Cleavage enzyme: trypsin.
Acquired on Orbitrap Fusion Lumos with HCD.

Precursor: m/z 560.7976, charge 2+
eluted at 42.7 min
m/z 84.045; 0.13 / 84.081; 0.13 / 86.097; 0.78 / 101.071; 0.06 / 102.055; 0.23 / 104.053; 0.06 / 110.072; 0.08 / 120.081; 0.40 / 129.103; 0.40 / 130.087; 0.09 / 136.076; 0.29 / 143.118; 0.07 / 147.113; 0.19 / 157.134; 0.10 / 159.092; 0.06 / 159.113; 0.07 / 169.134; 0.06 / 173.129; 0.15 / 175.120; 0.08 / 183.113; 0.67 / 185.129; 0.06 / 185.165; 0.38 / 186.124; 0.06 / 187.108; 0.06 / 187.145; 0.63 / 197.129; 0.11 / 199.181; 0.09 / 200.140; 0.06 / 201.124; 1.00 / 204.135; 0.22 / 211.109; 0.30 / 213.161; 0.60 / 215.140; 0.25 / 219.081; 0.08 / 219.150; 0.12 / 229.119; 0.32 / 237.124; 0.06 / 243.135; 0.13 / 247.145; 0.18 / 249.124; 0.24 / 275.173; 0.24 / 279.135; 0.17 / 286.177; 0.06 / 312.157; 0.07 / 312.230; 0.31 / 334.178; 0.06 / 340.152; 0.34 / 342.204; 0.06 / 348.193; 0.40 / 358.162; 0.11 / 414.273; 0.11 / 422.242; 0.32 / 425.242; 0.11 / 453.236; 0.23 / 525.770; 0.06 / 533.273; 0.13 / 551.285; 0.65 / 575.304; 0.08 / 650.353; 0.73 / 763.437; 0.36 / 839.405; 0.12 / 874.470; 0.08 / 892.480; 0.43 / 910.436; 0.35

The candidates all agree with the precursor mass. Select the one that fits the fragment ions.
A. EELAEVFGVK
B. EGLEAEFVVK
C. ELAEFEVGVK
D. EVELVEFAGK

D
Totals of matched b and y ions: 2 for A, 1 for B, 2 for C and 10 for D.

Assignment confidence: 0.99
Labelled peaks:
84.05 → Imm-E-H2O
84.08 → Imm-K-NH3
86.10 → Imm-L/I
102.06 → a1
120.08 → Imm-F
129.10 → y1-H2O
130.09 → y1-NH3
147.11 → y1
185.17 → internal LV-CO
186.12 → y2-H2O
187.11 → y2-NH3
201.12 → a2
204.14 → y2
211.11 → b2-H2O
213.16 → internal LV
215.14 → internal EL-CO
229.12 → b2
243.14 → internal EL
275.17 → y3
340.15 → b3-H2O
342.20 → internal VEL
358.16 → b3
422.24 → y4
453.24 → b4-H2O
533.27 → y5-H2O
551.29 → y5
650.35 → y6
763.44 → y7
874.47 → y8-H2O
892.48 → y8